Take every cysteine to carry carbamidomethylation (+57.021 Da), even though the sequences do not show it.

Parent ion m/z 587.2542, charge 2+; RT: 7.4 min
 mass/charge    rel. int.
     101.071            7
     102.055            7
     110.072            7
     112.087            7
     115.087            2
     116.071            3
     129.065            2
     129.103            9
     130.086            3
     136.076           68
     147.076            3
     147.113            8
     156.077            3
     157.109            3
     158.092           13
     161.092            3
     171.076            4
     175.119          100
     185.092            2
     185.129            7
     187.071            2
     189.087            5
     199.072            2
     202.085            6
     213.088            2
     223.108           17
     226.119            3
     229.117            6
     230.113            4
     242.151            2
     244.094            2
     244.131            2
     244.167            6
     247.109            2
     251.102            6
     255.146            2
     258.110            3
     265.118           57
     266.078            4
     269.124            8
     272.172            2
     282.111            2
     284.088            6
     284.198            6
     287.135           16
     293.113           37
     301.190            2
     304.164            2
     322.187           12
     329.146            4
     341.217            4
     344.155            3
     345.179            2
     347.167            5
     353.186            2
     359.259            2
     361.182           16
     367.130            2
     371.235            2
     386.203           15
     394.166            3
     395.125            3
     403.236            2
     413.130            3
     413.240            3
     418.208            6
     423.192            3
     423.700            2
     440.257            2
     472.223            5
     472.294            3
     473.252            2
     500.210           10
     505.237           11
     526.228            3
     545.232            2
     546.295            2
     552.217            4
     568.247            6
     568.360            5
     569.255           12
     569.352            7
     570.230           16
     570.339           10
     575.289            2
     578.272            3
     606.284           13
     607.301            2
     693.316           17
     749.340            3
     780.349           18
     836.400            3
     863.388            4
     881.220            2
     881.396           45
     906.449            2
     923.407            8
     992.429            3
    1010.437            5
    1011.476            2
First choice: YETSSTSAGDR 99%
Taxon: Homo sapiens
Measured neutral mass: 1172.494 Da
Order not shown by the fragments: G9-D10
Peak labels: y1 +R = 175.119 | y3 +GD = 347.167 | y4 +A = 418.208 | y5 +S = 505.237 | y6 +T = 606.284 | y7 +S = 693.316 | y8 +S = 780.349 | y9 +T = 881.396 | y10 +E = 1010.437 | b2 +YE = 293.113 | y1-18 = 157.109 | y1-17 = 158.092 | y9-18 = 863.388 | y10-18 = 992.429 | a2 = 265.118 | internal-AG-28 = 101.071 | internal-AG = 129.065 | internal-TS-28 = 161.092 | internal-TS-18 = 171.076 | internal-TS = 189.087 | internal-AGD = 244.094 | imm. E = 102.055 | imm. R-17 = 112.087 | imm. Y = 136.076

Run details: The sample comes from Homo sapiens. The sample: strain: HEK293T; material: cell lysate; extract: anti-FLAG immunoprecipitate, 3×FLAG peptide eluate; time: 48 h after transfection. The proteins were cleaved with trypsin. MS instrument: Q Exactive HF | fragmentation: HCD.